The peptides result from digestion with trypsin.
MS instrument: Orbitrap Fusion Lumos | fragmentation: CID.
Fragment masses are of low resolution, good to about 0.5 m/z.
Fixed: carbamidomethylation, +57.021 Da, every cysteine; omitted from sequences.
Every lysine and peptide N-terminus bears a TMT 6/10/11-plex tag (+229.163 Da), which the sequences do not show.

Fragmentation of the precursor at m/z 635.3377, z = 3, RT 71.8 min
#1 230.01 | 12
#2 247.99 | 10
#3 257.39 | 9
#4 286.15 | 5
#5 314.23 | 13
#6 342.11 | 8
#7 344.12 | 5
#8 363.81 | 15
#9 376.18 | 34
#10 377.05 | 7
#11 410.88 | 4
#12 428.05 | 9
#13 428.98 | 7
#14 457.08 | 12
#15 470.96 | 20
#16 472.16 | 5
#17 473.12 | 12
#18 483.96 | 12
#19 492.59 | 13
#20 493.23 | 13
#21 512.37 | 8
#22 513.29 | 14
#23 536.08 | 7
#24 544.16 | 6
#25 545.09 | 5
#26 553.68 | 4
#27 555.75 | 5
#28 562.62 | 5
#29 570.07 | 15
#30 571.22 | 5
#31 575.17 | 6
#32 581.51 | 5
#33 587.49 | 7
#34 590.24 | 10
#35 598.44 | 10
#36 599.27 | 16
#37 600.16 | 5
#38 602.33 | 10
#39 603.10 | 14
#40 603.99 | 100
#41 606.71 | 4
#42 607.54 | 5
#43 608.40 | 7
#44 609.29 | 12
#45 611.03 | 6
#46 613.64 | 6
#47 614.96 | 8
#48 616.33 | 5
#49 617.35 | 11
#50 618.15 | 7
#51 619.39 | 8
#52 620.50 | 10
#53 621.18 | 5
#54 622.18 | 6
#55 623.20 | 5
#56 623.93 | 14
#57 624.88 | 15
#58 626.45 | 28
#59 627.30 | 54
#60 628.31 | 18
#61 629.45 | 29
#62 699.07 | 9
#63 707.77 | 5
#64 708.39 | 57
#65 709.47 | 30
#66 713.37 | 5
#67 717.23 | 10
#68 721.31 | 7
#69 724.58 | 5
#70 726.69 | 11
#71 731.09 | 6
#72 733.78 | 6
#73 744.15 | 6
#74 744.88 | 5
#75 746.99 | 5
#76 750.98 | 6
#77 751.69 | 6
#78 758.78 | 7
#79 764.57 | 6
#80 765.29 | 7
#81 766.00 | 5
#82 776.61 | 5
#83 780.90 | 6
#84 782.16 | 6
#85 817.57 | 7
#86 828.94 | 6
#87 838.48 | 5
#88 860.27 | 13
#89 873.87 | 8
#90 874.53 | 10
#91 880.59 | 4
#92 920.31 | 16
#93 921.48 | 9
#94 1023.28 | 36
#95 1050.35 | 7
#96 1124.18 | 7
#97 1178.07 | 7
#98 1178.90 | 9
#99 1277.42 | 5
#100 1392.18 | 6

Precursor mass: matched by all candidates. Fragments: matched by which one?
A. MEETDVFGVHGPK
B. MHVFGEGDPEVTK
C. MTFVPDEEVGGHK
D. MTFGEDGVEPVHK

MTFVPDEEVGGHK, labeled C. Matched b and y ions stand at 6 for A, 4 for B, 18 for C and 9 for D.

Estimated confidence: confident
Fragment matches: y2++ = 257.39 | y4++ = 314.23 | y5++ = 363.81 | y1 = 376.18 | y1 M+1 = 377.05 | y6++ = 428.05 | y7++ = 492.59 | y2 = 513.29 | y9++ = 599.27 | b3 = 609.29 | y4 = 627.30 | y4 M+1 = 628.31 | prec-H2O+++ = 629.45 | b4 or y5-H2O = 708.39 | b6 = 920.31 | b6 M+1 = 921.48